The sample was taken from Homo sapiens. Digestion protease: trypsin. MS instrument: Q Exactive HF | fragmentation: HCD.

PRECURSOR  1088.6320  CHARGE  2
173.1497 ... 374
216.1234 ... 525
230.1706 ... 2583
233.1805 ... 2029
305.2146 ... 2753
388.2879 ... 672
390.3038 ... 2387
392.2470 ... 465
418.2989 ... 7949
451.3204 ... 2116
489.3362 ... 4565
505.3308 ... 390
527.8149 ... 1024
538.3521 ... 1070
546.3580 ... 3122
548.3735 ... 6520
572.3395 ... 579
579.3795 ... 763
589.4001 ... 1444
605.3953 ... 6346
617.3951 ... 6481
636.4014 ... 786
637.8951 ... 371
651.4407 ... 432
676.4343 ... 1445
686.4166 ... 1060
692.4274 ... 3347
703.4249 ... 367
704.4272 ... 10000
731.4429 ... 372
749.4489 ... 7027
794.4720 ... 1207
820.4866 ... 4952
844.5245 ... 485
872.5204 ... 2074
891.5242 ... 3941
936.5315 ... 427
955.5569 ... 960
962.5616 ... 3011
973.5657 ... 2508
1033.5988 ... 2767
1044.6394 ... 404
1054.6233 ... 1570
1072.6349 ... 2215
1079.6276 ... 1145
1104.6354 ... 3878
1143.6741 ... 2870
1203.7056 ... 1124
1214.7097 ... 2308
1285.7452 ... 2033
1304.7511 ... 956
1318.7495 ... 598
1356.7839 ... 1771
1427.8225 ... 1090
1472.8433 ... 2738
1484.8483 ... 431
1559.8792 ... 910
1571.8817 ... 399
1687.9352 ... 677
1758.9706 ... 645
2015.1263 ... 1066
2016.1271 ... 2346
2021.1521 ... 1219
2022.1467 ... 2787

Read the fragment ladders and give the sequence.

The 2+ precursor ion, m/z 1088.6320, has neutral mass 2175.249 Da.

y-ion series, C-terminus onward, starting at 19.018 (water plus a proton):
y1 451.3204: +432.3026 = K(+304.21)
y2 548.3735: +97.0531 = P
y3 605.3953: +57.0218 = G
y4 692.4274: +87.0321 = S
y5 749.4489: +57.0215 = G
y6 820.4866: +71.0377 = A
y7 891.5242: +71.0376 = A
y8 962.5616: +71.0374 = A
y9 1033.5988: +71.0372 = A
y10 1104.6354: +71.0366 = A
y11 1203.7056: +99.0702 = V
y12 1304.7511: +101.0455 = T
y14 1472.8433: +168.0922 = a gap (could be A + P, in either order)
y15 1559.8792: +87.0359 = S
y ion 1687.9352: +128.0560 = a gap (could be Q, or A + G, in either order)
y ion 1758.9706: +71.0354 = A
From the final y ion to the whole peptide (MH+): 417.29 = L/I with the terminal +304.21

Beginning at a proton (1.007), read the b ions from the N-terminus:
b1 418.2989: +417.2916 = L/I with the terminal +304.21
b2 489.3362: +71.0373 = A
b3 546.3580: +57.0218 = G
b4 617.3951: +71.0371 = A
b5 704.4272: +87.0321 = S
b7 872.5204: +168.0932 = a gap (could be A + P, in either order)
b8 973.5657: +101.0453 = T
b9 1072.6349: +99.0692 = V
b10 1143.6741: +71.0392 = A
b11 1214.7097: +71.0356 = A
b12 1285.7452: +71.0355 = A
b13 1356.7839: +71.0387 = A
b14 1427.8225: +71.0386 = A
b15 1484.8483: +57.0258 = G
b16 1571.8817: +87.0334 = S
Interval from the last b ion to the full peptide (MH+ less H2O): 586.36 = residues left unassigned

These singly charged ions give only part of the sequence: [+304.2071]-LAGAS(168.0932 Da)TVAAAAAGSGPK[+304.2071]. Any L could be I.

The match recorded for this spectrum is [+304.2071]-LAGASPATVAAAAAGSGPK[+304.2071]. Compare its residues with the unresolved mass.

168.0932 = PA (calculated 168.090)
The peptide's calculated mass is 2175.251 Da.

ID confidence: 99%
Fragment ions: {"305.2146": "tag ion", "390.3038": "a(1)+", "418.2989": "b(1)+", "451.3204": "y(1)+", "489.3362": "b(2)+", "546.3580": "b(3)+", "548.3735": "y(2)+", "589.4001": "a(4)+", "605.3953": "y(3)+", "617.3951": "b(4)+", "676.4343": "a(5)+", "686.4166": "b(5)-H2O+", "692.4274": "y(4)+", "704.4272": "b(5)+", "731.4429": "y(5)-H2O+", "749.4489": "y(5)+", "820.4866": "y(6)+", "844.5245": "a(7)+", "872.5204": "b(7)+", "891.5242": "y(7)+", "955.5569": "b(8)-H2O+", "962.5616": "y(8)+", "973.5657": "b(8)+", "1033.5988": "y(9)+", "1044.6394": "a(9)+", "1054.6233": "b(9)-H2O+", "1072.6349": "b(9)+", "1079.6276": "precursor-H2O++", "1104.6354": "y(10)+", "1143.6741": "b(10)+", "1203.7056": "y(11)+", "1214.7097": "b(11)+", "1285.7452": "b(12)+", "1304.7511": "y(12)+", "1356.7839": "b(13)+", "1427.8225": "b(14)+", "1472.8433": "y(14)+", "1484.8483": "b(15)+", "1559.8792": "y(15)+", "1571.8817": "b(16)+", "1687.9352": "y(17)+", "1758.9706": "y(18)+"}